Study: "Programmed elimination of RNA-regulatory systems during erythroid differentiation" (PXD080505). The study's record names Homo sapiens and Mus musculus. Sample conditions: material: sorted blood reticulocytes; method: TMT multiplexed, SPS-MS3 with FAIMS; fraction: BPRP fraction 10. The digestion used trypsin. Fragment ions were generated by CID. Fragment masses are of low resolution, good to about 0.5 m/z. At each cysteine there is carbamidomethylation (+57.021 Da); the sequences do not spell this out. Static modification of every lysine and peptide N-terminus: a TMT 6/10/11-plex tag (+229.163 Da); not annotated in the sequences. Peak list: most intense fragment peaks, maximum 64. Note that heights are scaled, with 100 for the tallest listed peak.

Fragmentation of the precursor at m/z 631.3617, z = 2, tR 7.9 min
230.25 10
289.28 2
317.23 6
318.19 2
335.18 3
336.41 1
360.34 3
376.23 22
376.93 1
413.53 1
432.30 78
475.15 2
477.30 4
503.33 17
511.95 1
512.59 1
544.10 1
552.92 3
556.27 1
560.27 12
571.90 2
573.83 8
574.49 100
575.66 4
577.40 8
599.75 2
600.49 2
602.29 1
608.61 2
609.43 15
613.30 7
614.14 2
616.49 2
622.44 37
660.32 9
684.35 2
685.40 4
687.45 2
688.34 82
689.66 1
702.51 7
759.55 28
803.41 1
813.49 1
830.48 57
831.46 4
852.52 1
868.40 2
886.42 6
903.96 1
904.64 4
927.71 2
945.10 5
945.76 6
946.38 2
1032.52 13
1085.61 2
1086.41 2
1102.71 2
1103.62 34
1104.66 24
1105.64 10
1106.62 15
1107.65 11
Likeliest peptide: SDAGQPTK
Probability: 99%
PTMs: only the fixed ones
Formula: C48[13C]8H94N12[15N]2O18
Calculated monoisotopic mass: 1260.7080 Da
Mass error: +0.7 ppm
Bonds covered: 7 of 7
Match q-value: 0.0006
Species: Mus musculus
Measured neutral mass: 1260.709 Da
Order not shown by the fragments: none
Explained peaks: b1 = 317.23; y1 = 376.23; b2 = 432.30; y2 = 477.30; b3 = 503.33; b4 = 560.27; y3 = 574.49; y3 isotope = 575.66; precursor-H2O++ = 622.44; a5 = 660.32; y4-H2O = 684.35; y4-NH3 = 685.40; b5 = 688.34; y4 = 702.51; y5 = 759.55; y6 = 830.48; y6 isotope = 831.46; b7-H2O = 868.40; b7 = 886.42; y7 = 945.76